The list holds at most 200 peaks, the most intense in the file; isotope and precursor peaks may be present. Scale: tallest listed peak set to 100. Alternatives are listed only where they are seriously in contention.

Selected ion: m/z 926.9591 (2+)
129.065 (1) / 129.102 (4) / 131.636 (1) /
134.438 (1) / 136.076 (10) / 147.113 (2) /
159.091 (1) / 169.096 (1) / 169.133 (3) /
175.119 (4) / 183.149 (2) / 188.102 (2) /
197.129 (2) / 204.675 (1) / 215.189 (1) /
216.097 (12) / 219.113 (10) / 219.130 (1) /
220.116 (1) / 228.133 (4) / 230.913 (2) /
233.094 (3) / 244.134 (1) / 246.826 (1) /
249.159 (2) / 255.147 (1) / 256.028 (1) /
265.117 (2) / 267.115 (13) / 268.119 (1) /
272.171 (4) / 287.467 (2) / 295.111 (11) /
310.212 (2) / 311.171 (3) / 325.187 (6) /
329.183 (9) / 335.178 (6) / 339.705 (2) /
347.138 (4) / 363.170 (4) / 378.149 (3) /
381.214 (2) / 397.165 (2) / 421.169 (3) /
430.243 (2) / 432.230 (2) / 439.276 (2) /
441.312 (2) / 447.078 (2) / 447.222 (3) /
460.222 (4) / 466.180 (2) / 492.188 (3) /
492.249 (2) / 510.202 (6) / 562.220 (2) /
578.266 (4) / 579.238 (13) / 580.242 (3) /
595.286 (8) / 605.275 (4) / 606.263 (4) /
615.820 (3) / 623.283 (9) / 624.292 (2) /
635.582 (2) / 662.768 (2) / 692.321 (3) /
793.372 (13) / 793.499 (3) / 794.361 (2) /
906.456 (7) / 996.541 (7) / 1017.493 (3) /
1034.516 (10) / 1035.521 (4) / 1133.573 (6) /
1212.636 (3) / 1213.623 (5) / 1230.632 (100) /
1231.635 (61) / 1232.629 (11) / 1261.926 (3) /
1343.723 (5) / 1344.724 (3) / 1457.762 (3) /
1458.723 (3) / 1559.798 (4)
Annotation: 175.12 y1 +R | 272.17 y2 +P | 421.17 y3 +C[Methylthio] | 579.24 y5 +GT | 692.32 y6 +I | 793.37 y7 +T | 906.46 y8 +L | 1034.52 y9 +Q | 1133.57 y10 +V | 1230.63 y11 +P | 615.82 y11^2 | 1343.72 y12 +L | 1457.76 y13 +N | 295.11 b2 +YM | 510.20 b4 +TN | 623.28 b5 +L | 255.15 y2-NH3 | 1017.49 y9-NH3 | 378.15 b3-H2O | 492.19 b4-H2O | 605.28 b5-H2O | 606.26 b5-NH3 | 267.12 a2 | 169.13 internal PV-CO | 188.10 internal TN-CO | 197.13 internal PV | 216.10 internal TN | 228.13 internal NL | 233.09 internal MT | 310.21 internal LPV | 311.17 internal TNL-H2O | 325.19 internal NLP | 329.18 internal TNL | 347.14 internal MTN | 460.22 internal MTNL | 136.08 Imm-Y | 268.12 a2 isotope | 580.24 y5 isotope | 1035.52 y9 isotope | 1231.64 y11 isotope | 1232.63 y11 2nd isotope | 1344.72 y12 isotope
Rank 1: YMTNLPVQLTIGTC[Methylthio]PR
Match confidence: 99%
Modified residues: methylthio (MMTS) blocking on C14 | Formula: C80H133N21O23S3 | Precursor mass error: -0.5 ppm | Share of listed intensity explained: 76% | Bond coverage: 13 of 15 | Protein's organism: Diaphorina citri

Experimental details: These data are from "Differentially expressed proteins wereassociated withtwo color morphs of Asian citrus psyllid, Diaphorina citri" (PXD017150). Sample species: Diaphorina citri. Proteins were proteolysed with trypsin. The instrument was Q Exactive.